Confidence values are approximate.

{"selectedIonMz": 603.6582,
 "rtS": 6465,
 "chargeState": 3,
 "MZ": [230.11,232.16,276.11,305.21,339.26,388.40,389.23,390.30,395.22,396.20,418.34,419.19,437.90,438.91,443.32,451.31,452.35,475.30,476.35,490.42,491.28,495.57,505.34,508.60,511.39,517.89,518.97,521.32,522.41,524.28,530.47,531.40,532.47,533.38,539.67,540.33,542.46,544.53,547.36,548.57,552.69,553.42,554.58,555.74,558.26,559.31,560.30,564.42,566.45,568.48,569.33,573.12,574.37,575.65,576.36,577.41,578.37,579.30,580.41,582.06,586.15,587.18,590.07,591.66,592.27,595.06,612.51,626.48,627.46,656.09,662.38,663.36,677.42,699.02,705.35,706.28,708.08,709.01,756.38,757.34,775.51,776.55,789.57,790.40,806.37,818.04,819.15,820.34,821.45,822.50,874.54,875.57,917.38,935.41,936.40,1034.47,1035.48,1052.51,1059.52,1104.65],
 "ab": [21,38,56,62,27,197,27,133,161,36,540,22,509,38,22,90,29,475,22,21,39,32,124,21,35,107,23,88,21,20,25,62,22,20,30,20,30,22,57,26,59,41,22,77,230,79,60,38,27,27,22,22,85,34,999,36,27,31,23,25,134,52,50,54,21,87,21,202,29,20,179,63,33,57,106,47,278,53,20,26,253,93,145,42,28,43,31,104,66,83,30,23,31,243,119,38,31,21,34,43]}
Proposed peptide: (+304.21)-LIMLVDDFYYGR, confident
Molecular formula: C79[13C]7H130N16[15N]2O22S; Theoretical neutral mass: 1807.9503 Da; Error: +1.3 ppm; Bond coverage: 10 of 11; From protein: Pogo transposable element with ZNF domain (POGZ, Q7Z3K3); Residues: 465-476; Observed mass: 1807.953 Da
Annotated peaks: 232.16 y2, 388.40 b4++, 390.30 a1, 395.22 y3, 396.20 y3 13C, 418.34 b1, 419.19 b1 13C, 437.90 b5++, 517.89 y8++, 531.40 b2, 532.47 b2 13C, 540.33 y4-H2O, 558.26 y4, 559.31 y4 13C, 574.37 y9++, 626.48 b8++, 662.38 b3, 663.36 b3 13C, 705.35 y5, 706.28 y5 13C, 708.08 b9++, 775.51 b4, 776.55 b4 13C, 789.57 b10++, 820.34 y6, 821.45 y6 13C, 874.54 b5, 935.41 y7, 936.40 y7 13C, 1034.47 y8, 1035.48 y8 13C, 1104.65 b7

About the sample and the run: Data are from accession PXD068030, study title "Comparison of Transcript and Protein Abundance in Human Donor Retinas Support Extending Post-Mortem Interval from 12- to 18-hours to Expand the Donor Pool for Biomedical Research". The sample was sourced from Homo sapiens. The peptides come from proteins digested with trypsin. The fragmentation method was CID, and the measurements were made on Orbitrap Eclipse. The fragment scans are low resolution (about ±0.5 m/z).